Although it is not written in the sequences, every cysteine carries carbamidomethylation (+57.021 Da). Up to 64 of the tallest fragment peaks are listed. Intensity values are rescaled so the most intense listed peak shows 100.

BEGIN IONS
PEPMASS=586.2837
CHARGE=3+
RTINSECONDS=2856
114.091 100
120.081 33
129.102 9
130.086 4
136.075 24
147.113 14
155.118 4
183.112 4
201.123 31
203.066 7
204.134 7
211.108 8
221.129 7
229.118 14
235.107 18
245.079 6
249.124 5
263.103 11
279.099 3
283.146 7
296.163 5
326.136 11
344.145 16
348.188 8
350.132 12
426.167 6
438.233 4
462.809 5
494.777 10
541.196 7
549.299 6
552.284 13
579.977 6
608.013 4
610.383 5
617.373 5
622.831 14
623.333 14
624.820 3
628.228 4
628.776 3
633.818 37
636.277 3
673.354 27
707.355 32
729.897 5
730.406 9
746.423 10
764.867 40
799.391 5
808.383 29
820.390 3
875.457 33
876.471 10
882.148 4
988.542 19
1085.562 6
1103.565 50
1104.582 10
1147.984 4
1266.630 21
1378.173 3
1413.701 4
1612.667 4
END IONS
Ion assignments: 147.113 -> y1, 204.134 -> y2, 348.188 -> y4, 617.373 -> y6, 746.423 -> y7, 875.457 -> y8, 438.233 -> y8 2+, 988.542 -> y9, 494.777 -> y9 2+, 1103.565 -> y10, 552.284 -> y10 2+, 1266.630 -> y11, 633.818 -> y11 2+, 1413.701 -> y12, 707.355 -> y12 2+, 764.867 -> y13 2+, 808.383 -> y14 2+, 229.118 -> b2, 344.145 -> b3, 129.102 -> y1-H2O, 130.086 -> y1-NH3, 1085.562 -> y10-H2O, 624.820 -> y11-H2O 2+, 211.108 -> b2-H2O, 326.136 -> b3-H2O, 114.091 -> a1, 201.123 -> a2, 203.066 -> internal SD, 235.107 -> internal DF-CO, 263.103 -> internal DF, 279.099 -> internal YD, 350.132 -> internal SDF, 426.167 -> internal DFY, 541.196 -> internal DFYD, 120.081 -> F immonium, 136.075 -> Y immonium
Candidate: (+42.01)-VSDFYDIEERLGSGK
Probability: 0.99
Modified residues: acetylation on the N-terminus
Error: -1.3 ppm
Matched intensity: 78%
Cleavages seen: 12 of 14
Protein: Myosin light chain kinase, smooth muscle (MYLK, Q15746)
Taxon: Homo sapiens
Observed mass: 1755.829 Da

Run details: The specimen is from Homo sapiens. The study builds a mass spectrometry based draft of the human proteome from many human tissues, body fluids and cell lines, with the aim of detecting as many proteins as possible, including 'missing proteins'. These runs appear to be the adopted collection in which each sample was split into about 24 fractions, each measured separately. The enzyme used for digestion was trypsin. Fragmentation used: HCD.